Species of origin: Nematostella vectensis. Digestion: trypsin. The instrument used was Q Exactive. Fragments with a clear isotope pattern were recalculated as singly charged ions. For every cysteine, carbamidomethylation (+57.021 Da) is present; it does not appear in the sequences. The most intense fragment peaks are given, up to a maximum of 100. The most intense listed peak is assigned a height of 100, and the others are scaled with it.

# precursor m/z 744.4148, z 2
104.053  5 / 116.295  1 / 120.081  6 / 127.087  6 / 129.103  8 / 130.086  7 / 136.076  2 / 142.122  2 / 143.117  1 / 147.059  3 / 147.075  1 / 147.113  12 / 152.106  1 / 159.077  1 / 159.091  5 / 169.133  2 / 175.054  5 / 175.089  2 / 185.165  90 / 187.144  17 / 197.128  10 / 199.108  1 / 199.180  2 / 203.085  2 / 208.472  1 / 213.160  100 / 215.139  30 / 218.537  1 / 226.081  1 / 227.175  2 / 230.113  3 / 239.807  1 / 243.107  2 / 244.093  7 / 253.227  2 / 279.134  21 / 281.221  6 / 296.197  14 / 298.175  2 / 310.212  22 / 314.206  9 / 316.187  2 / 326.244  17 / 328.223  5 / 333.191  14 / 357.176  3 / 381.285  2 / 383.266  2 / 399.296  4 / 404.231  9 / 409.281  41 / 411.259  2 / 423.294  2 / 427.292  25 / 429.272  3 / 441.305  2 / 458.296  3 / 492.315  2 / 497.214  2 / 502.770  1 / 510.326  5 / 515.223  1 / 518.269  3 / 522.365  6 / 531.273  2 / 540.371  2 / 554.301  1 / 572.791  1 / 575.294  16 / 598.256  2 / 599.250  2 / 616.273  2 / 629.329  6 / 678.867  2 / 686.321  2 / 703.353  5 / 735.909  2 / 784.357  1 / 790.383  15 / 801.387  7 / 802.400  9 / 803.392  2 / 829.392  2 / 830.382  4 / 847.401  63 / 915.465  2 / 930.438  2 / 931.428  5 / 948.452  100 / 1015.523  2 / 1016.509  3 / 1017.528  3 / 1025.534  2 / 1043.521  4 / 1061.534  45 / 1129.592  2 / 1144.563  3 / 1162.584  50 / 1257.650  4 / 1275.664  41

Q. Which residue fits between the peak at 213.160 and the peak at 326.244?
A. Spacing 113.084 -> leucine or isoleucine (L/I), residue mass 113.084.

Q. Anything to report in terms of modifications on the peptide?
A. No.

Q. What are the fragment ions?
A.
b(2)	213.160
y(9)	948.452
a(2)	185.165
y(8)	847.401
y(11)	1162.584
y(10)	1061.534
y(12)	1275.664
b(4)-H2O	409.281
internal-LT	215.139
b(4)	427.292
internal-LTL-H2O	310.212
internal-LT-CO	187.144
b(3)	326.244
y(5)	575.294
y(7)	790.383
y(2)	333.191
internal-VLT-H2O	296.197
y(1)	147.113
internal-LT-H2O	197.128
y(3)	404.231
internal-VLT	314.206
y(1)-H2O	129.103
y(1)-NH3	130.086
b(5)-H2O	522.365
y(12)-H2O(2+)	629.329
internal-LTL	328.223
W immonium	159.091
y(6)	703.353
y(9)-NH3	931.428
y(10)-H2O	1043.521
y(8)-NH3	830.382
y(12)-H2O	1257.650
a(4)	399.296
y(11)-H2O	1144.563
internal-LTLT	429.272
y(4)	518.269
y(6)-NH3	686.321
internal-TLT-H2O	298.175
internal-TLT	316.187
y(8)-H2O	829.392
y(10)(2+)	531.273
y(9)-H2O	930.438
internal-GNA	243.107
b(5)	540.371
parent-NH3(2+)	735.909
y(13)-H2O(2+)	678.867
y(11)-H2O(2+)	572.791
internal-TG	159.077

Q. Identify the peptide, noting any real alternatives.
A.
#1 IVLTLTGSQGNAWK | near certain

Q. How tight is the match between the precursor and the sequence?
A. theoretical_mz=744.4145; error=+0.4 ppm.

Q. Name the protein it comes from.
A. Trypsin-containing gene product B (trypsinB, A0A1T4JH32), residues 20 to 33.